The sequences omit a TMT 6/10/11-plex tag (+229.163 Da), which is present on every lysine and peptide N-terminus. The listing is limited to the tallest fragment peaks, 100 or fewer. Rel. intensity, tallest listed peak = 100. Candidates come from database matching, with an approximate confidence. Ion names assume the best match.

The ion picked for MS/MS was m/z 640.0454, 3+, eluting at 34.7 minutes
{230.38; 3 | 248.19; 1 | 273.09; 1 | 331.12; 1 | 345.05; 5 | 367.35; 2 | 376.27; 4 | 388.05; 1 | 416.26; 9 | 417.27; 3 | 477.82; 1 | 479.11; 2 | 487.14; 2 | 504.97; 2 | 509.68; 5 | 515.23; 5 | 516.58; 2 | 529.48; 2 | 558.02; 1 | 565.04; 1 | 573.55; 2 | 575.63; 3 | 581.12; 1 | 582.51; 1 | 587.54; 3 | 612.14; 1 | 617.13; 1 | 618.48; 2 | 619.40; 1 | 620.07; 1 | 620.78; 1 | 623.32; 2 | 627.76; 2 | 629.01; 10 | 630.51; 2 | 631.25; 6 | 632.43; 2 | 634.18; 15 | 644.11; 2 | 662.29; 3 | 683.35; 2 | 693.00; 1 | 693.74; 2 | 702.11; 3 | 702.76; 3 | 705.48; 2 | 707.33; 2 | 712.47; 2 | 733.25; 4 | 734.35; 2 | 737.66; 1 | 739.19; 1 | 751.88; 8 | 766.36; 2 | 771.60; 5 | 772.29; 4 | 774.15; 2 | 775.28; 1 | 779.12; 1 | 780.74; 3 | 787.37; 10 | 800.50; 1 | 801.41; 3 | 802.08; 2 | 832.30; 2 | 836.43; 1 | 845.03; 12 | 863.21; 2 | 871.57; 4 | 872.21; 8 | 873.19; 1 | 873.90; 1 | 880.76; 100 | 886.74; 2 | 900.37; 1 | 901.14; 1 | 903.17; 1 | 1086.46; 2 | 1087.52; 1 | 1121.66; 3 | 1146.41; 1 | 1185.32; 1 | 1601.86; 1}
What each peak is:
mz,ion
345.05,b1
367.35,y2++
376.27,y1
416.26,b2
417.27,b2 M+1
509.68,y5++
515.23,b3
629.01,y7-H2O++
634.18,prec-H2O+++
644.11,b4
702.76,y8++
751.88,y9++
772.29,b5
787.37,y10++
Plausible peptides:
1) DAVEQQGEVKK - 0.99
Modified residues: only the fixed ones
Precursor mass error: +0.2 ppm
Explained intensity: 26%
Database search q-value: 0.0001
Protein match: Cell growth-regulating nucleolar protein (LYAR, Q9NX58)
Residues: 176-186
Organism: Homo sapiens
Measured neutral mass: 1917.114 Da

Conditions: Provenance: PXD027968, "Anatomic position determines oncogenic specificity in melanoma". Species: Homo sapiens. Sample details: strain: WM3918; material: melanoma cells; genotype: CRKL overexpression; extract: anti-V5 immunoprecipitation; multiplexed groups: V5-tagged CRKL bait (6 replicates) and untagged CRKL control (5 replicates). Protease used: trypsin. The mass spectrometer used was Orbitrap Fusion Lumos, with CID as the fragmentation method. MS2 resolution: low (0.5 m/z tolerance).